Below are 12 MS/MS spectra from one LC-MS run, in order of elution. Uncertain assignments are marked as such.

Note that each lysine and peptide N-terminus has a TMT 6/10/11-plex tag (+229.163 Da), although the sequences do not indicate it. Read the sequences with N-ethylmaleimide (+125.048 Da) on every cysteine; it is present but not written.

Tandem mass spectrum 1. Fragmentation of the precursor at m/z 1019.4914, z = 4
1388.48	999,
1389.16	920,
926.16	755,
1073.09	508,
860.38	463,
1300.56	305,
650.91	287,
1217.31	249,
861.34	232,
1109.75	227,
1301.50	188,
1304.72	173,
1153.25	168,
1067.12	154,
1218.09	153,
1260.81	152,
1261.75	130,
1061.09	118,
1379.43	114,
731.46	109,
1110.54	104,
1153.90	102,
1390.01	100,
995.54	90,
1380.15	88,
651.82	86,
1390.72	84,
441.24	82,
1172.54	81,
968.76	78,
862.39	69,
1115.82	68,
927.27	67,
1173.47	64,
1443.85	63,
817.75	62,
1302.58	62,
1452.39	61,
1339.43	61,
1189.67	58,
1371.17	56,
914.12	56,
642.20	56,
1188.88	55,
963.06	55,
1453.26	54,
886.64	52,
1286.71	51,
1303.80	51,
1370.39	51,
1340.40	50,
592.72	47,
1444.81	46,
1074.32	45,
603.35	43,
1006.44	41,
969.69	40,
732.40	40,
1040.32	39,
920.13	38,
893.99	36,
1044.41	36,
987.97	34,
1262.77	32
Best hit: no reliable match

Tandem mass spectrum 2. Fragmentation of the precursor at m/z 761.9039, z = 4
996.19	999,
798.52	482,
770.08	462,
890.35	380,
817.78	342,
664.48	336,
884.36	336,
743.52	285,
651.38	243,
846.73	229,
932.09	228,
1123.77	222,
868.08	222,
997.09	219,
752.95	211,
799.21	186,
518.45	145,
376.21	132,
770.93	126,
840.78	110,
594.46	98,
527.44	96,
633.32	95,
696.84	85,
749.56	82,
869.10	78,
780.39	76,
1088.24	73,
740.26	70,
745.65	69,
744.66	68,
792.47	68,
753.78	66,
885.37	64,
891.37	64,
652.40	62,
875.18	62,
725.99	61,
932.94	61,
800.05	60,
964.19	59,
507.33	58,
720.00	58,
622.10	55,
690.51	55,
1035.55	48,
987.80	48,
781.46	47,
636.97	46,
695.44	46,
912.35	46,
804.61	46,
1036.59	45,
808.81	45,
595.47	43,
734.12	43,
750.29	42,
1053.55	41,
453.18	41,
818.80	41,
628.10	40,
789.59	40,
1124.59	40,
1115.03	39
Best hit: TTSFAESCKPVQQPSAFGSMK via the M+1 peak
Assignment confidence: high, 90%
Other candidates: TTSFAESCKPVQQ(deam)PSAFGSMK (very low, 5%)
A deamidated peptide is hard to tell from a heavier isotope of the unmodified one.
PTMs: only the fixed ones
Theoretical neutral mass: 3042.5763 Da
Bonds covered: 8 of 20
Residues whose order the peaks leave open: T1-V11, P14-S15
Fragment matches under the best match: 376.21 is y1, 507.33 is y2, 527.44 is y8++, 594.46 is y3, 595.47 is y3 isotope, 633.32 is y4-H2O, 651.38 is y4, 652.40 is y4 isotope, 770.08 is b9++ or y16+++, 798.52 is y5, 868.08 is b11++, 932.09 is y13++ or b12++, 996.19 is b13++, 1053.55 is y8, 1088.24 is b15++, 1123.77 is b16++

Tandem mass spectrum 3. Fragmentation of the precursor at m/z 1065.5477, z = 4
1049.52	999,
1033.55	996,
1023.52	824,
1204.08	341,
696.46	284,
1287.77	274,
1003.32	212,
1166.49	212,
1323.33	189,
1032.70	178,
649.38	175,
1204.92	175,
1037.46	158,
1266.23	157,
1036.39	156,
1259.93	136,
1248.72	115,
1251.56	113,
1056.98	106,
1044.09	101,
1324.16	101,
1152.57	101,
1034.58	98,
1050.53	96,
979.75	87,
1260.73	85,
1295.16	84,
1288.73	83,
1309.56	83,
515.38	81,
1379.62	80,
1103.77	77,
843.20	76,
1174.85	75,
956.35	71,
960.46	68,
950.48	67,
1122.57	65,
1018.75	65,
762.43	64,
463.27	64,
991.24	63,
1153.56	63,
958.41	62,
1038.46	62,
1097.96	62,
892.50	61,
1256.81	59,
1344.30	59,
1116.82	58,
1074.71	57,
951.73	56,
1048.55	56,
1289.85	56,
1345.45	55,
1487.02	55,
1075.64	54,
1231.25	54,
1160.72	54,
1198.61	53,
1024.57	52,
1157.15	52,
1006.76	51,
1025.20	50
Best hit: LGDAAATENN(deam)TGPEAVGPSRPLPEAPHGAVDSGMLWSK
Assignment confidence: low, 40%
Other candidates: LGDAAATEN(deam)NTGPEAVGPSRPLPEAPHGAVDSGMLWSK (very low, 35%); LGDAAATENNTGPEAVGPSRPLPEAPHGAVDSGMLWSK via the M+1 peak (very low, 5%); something else (very low, 20%)
Fragment matches under the best match: 463.27 is y2, 515.38 is b3, 649.38 is y3, 762.43 is y4, 950.48 is y6, 958.41 is b8, 1037.46 is y7, 1038.46 is y7 isotope, 1152.57 is y8, 1153.56 is y8 isotope, 1204.08 is b35+++, 1231.25 is y21++, 1251.56 is y9, 1259.93 is y22++, 1309.56 is y23++, 1379.62 is y11

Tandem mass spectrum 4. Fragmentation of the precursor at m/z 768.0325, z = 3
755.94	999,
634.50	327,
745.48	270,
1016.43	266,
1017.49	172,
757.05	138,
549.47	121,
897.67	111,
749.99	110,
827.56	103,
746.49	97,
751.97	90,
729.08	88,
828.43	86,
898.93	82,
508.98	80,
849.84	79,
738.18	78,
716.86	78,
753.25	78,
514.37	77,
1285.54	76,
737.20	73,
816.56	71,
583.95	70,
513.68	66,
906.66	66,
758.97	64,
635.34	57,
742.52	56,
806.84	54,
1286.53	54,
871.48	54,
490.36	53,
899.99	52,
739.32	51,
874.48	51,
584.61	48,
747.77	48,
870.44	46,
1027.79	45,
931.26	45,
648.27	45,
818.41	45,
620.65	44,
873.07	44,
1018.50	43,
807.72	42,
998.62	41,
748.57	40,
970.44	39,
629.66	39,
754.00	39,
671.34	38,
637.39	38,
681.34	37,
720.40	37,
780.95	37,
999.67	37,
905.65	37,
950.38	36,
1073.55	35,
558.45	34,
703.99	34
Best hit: EMFPYEASTPTGISASCR via the M+1 peak
Assignment confidence: moderate, 70%
Other candidates: something else (very low, 30%)
Fragment matches: 549.47 is b7++, 634.50 is b9-H2O++, 637.39 is b3, 648.27 is y5, 827.56 is b13++, 1016.43 is y9, 1017.49 is y9 isotope, 1285.54 is b9, 1286.53 is b9 isotope

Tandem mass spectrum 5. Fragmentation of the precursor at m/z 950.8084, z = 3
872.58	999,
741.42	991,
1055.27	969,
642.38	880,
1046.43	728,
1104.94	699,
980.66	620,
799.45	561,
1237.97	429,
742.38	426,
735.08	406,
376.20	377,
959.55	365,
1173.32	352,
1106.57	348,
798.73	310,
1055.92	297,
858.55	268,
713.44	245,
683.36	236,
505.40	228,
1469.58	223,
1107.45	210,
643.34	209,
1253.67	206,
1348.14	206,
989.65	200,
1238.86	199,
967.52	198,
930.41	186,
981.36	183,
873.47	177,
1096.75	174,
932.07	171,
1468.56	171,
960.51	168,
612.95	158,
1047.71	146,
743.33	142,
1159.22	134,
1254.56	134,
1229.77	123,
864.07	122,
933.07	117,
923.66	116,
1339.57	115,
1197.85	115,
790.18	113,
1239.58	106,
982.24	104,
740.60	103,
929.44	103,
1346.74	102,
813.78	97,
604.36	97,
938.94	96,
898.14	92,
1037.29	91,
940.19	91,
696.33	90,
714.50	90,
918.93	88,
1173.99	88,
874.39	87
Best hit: LNFHPEQEEDQFFSMVHEK via the M+1 peak
Assignment confidence: low, 50%
Other candidates: LN(deam)FHPEQEEDQFFSMVHEK (very low, 25%); LNFHPEQEEDQ(deam)FFSMVHEK (very low, 15%); LNFHPEQ(deam)EEDQFFSMVHEK (very low, 10%)
A deamidated peptide is hard to tell from a heavier isotope of the unmodified one.
Fragment matches under the best match: 376.20 is y1, 505.40 is y2, 604.36 is b3, 612.95 is b8++, 642.38 is y3, 643.34 is y3 isotope, 713.44 is a4, 735.08 is b10++, 741.42 is y4 or b4, 798.73 is b11++ or y17+++, 872.58 is y5 or b12++, 959.55 is y6, 960.51 is y6 isotope, 967.52 is b6, 980.66 is b14-H2O++, 989.65 is b14++, 1055.27 is y15++ or b15++, 1104.94 is b16++, 1106.57 is y7, 1107.45 is y7 isotope, 1173.32 is b17++, 1237.97 is b18++, 1253.67 is y8, 1254.56 is y8 isotope, 1468.56 is b10

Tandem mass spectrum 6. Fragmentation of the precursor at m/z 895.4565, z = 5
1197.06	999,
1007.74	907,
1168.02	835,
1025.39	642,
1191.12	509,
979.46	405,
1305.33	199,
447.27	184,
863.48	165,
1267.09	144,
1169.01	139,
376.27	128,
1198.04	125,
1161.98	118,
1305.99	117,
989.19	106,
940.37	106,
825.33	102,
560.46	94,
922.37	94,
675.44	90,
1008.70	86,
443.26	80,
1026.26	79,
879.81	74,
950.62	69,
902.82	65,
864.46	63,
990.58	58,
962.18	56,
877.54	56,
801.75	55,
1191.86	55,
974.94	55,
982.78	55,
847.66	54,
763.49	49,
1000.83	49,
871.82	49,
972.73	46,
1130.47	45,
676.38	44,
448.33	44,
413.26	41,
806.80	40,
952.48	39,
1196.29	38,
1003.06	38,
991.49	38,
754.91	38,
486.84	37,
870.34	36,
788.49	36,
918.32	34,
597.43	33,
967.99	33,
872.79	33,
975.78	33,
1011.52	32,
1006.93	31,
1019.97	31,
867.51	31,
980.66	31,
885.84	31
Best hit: CSDAAGYPHATHDLEGPPLDAYSIQGQHTISPLDLAK via the M+1 peak
Assignment confidence: high, 90%
PTMs: only the fixed ones
Theoretical neutral mass: 4471.2160 Da
Bonds covered: 11 of 36
Residues whose order the peaks leave open: C1-G16, P17-A21, Y22-Q25, Q27-I30
Fragment matches: 376.27 is y1, 443.26 is y6++, 447.27 is y2, 448.33 is y2 isotope, 486.84 is y7++, 560.46 is y3, 675.44 is y4, 676.38 is y4 isotope, 788.49 is y5, 825.33 is b21+++, 867.51 is y6-H2O, 940.37 is b24-H2O+++, 972.73 is y7, 989.19 is b25+++, 990.58 is b16++, 1007.74 is b26+++, 1168.02 is b30+++, 1305.33 is b34+++

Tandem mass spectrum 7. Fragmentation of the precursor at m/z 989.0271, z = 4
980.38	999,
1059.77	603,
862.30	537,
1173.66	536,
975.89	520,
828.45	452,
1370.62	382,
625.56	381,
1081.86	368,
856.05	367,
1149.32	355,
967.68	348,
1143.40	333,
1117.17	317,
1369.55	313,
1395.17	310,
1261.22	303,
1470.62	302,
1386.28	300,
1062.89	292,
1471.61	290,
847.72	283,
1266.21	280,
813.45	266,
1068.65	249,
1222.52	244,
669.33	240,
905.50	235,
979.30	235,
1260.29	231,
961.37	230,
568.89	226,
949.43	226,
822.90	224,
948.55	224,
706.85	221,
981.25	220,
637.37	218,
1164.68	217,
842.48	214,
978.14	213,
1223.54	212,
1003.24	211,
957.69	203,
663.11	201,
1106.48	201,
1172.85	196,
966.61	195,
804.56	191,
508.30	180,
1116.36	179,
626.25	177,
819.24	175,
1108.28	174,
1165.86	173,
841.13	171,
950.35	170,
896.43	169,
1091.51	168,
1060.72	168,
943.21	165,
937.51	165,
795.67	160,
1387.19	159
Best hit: CVIKHPNGTQETILLNHTFNETQIEWFR via the M+1 peak
Assignment confidence: low, 55%
Other candidates: CVIKHPN(deam)GTQETILLNHTFNETQIEWFR (very low, 25%); CVIKHPNGTQETILLN(deam)HTFNETQIEWFR (very low, 10%); CVIKHPNGTQETILLNHTFN(deam)ETQIEWFR (very low, 5%)
A deamidated peptide is hard to tell from a heavier isotope of the unmodified one.
Fragment matches under the best match: 508.30 is y3, 637.37 is y4, 804.56 is y12++, 828.45 is b17+++, 975.89 is y24+++, 979.30 is y7, 1003.24 is b13++, 1059.77 is b14++, 1081.86 is y17++, 1091.51 is y8-NH3, 1116.36 is b15++, 1149.32 is b25+++, 1164.68 is b5, 1165.86 is b5 isotope, 1222.52 is y9, 1223.54 is y9 isotope, 1369.55 is y10, 1395.17 is y23++, 1470.62 is y11, 1471.61 is y11 isotope

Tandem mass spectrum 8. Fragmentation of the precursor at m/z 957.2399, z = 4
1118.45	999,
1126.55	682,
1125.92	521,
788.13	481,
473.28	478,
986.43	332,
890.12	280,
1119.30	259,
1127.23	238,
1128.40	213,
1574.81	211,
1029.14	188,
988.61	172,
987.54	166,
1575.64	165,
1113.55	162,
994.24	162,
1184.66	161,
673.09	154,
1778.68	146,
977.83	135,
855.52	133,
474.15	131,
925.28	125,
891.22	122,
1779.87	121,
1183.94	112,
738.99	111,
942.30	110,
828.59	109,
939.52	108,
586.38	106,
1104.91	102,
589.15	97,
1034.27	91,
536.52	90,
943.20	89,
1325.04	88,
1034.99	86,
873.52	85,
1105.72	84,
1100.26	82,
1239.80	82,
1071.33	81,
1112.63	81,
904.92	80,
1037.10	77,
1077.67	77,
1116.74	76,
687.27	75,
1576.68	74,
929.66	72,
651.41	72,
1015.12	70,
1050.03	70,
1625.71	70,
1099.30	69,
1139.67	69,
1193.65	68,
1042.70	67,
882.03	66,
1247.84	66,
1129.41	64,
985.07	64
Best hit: IQDVGLMPM(ox)GGMVPGPVSAAAPASEAAEEEDVPK via the M+1 peak
Assignment confidence: very low, 25%
Other candidates: IQDVGLMPMGGM(ox)VPGPVSAAAPASEAAEEEDVPK via the M+1 peak (very low, 25%); IQDVGLMP(ox)MGGMVPGPVSAAAPASEAAEEEDVPK via the M+1 peak (very low, 5%); something else (low, 45%)
The site of the modification is ambiguous.
Fragment matches under the best match: 473.28 is y2, 474.15 is y2 isotope, 586.38 is b3, 687.27 is y4, 788.13 is b13++, 855.52 is b6, 986.43 is b7, 987.54 is b7 isotope, 1113.55 is b21++, 1126.55 is y21++, 1574.81 is b13, 1575.64 is b13 isotope

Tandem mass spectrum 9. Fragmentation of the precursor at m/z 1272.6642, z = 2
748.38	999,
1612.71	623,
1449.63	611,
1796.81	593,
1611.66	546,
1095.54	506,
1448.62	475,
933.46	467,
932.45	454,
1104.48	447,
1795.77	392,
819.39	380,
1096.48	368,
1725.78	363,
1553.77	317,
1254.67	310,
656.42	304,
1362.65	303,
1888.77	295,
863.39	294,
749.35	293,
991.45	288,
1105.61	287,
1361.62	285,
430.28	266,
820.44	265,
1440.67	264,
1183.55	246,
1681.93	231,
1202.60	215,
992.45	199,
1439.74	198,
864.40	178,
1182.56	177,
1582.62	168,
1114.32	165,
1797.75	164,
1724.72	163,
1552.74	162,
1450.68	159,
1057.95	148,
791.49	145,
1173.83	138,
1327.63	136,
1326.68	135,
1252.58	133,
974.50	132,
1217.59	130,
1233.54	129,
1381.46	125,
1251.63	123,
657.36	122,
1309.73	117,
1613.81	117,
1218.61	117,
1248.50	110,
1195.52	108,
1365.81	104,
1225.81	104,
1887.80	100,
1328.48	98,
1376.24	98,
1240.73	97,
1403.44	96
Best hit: SLPEYLYSSGLLQDCGSK via the M+1 peak
Assignment confidence: high, 85%
Other candidates: SLPEYLYSSGLLQ(deam)DCGSK (very low, 10%)
A deamidated peptide is hard to tell from a heavier isotope of the unmodified one.
PTMs: only the fixed ones
Theoretical neutral mass: 2542.3031 Da
Bonds covered: 11 of 17
Residues whose order the peaks leave open: S1-L2, P3-E4, S9-G10, C15-K18
Fragment matches under the best match: 430.28 is b2, 656.42 is b4, 657.36 is b4 isotope, 748.38 is y4, 749.35 is y4 isotope, 791.49 is a5, 819.39 is b5, 863.39 is y5, 864.40 is y5 isotope, 932.45 is b6, 991.45 is y6, 992.45 is y6 isotope, 1057.95 is y16++, 1095.54 is b7, 1096.48 is b7 isotope, 1104.48 is y7, 1105.61 is y7 isotope, 1182.56 is b8, 1217.59 is y8, 1218.61 is y8 isotope, 1251.63 is b9-H2O, 1326.68 is b10, 1327.63 is b10 isotope, 1361.62 is y10, 1362.65 is y10 isotope, 1439.74 is b11, 1448.62 is y11, 1552.74 is b12, 1611.66 is y12, 1612.71 is y12 isotope, 1724.72 is y13, 1795.77 is b14, 1887.80 is y14

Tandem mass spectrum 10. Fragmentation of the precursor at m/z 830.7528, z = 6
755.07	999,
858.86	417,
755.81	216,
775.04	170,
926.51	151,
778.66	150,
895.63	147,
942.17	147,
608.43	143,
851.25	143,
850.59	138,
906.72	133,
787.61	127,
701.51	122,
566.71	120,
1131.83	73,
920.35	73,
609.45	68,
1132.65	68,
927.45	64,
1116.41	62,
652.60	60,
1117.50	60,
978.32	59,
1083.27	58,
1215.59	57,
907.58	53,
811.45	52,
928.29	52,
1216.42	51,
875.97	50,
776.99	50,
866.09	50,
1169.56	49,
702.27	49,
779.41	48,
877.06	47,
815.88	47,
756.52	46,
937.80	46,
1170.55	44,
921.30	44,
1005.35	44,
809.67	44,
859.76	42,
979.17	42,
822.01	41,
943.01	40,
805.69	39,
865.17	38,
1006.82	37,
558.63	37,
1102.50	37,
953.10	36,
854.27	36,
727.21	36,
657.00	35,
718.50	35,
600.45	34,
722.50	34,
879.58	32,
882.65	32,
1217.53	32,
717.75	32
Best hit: EMDSCPVVGEFPSQNDINLSEAPPLPQPEVIHNMTEFKR via the M+1 peak
Assignment confidence: moderate, 65%
Other candidates: something else (very low, 35%)
Fragment matches: 608.43 is b8++, 701.51 is b10++, 775.04 is b11++, 850.59 is y20+++, 920.35 is b5, 921.30 is b5 isotope, 926.51 is y22+++, 1116.41 is b7

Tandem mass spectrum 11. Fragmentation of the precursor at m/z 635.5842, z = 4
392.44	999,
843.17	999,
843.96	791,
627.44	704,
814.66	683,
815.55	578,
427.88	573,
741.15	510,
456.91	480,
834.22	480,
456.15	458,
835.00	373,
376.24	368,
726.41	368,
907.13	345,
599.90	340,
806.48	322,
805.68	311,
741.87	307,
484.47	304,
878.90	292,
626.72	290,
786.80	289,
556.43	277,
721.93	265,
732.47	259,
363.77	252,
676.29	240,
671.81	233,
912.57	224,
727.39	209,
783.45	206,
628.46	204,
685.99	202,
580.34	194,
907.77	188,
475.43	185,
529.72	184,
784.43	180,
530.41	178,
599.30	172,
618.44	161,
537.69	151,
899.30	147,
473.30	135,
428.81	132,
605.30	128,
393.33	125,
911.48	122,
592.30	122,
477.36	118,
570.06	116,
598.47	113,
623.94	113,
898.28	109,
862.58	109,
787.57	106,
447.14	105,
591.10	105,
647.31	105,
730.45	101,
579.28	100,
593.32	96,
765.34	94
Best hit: NIVAVGAGFCDGLGFGDNTK via the M+1 peak
Assignment confidence: low, 45%
Other candidates: NIVAVGAGFCDGLGFGDN(deam)TK (very low, 15%); N(deam)IVAVGAGFCDGLGFGDNTK (very low, 10%); something else (very low, 30%)
Fragment matches under the best match: 376.24 is y1, 477.36 is y2, 484.47 is y7++, 556.43 is b3, 626.72 is y10++, 726.41 is b5, 727.39 is b5 isotope, 741.15 is y11++, 783.45 is b6, 814.66 is y12++ or b14++, 843.17 is y13++, 907.13 is y15++, 911.48 is b8

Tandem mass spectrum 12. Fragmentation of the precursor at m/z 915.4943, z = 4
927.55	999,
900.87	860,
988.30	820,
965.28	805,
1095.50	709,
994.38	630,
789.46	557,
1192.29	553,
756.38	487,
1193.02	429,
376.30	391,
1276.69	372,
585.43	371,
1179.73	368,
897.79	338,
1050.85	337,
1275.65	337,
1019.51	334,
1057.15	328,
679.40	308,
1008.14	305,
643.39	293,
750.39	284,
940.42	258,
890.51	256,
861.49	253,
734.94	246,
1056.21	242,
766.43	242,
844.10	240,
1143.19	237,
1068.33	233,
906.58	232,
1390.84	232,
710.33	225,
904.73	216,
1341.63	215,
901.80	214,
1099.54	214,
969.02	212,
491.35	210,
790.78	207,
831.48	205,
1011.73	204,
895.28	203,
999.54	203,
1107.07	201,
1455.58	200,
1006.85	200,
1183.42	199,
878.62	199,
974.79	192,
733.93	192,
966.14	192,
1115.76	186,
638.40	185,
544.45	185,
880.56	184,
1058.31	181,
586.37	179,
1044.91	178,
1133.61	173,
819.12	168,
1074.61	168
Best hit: GHHVAQLDPLGILDADLDSSVPADIISSTDK via the M+1 peak
Assignment confidence: moderate, 65%
Other candidates: GHHVAQ(deam)LDPLGILDADLDSSVPADIISSTDK (very low, 20%); something else (very low, 15%)
A deamidated peptide is hard to tell from a heavier isotope of the unmodified one.
Fragment matches under the best match: 376.30 is y1, 491.35 is y2, 544.45 is b8++, 638.40 is y10++, 679.40 is y4, 766.43 is y5, 831.48 is a6, 861.49 is y6-H2O, 927.55 is b25+++, 965.28 is b26+++, 1099.54 is b19++, 1133.61 is b20-H2O++, 1192.29 is b21++, 1275.65 is y10

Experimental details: The sample was sourced from Mus musculus. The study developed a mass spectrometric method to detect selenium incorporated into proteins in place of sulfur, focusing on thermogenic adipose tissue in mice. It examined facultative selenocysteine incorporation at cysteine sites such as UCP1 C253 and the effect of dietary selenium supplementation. The sample was digested using trypsin. Tandem mass spectra were obtained on LTQ Orbitrap Velos by means of CID fragmentation. Expect fragment mass errors of up to 0.5 m/z.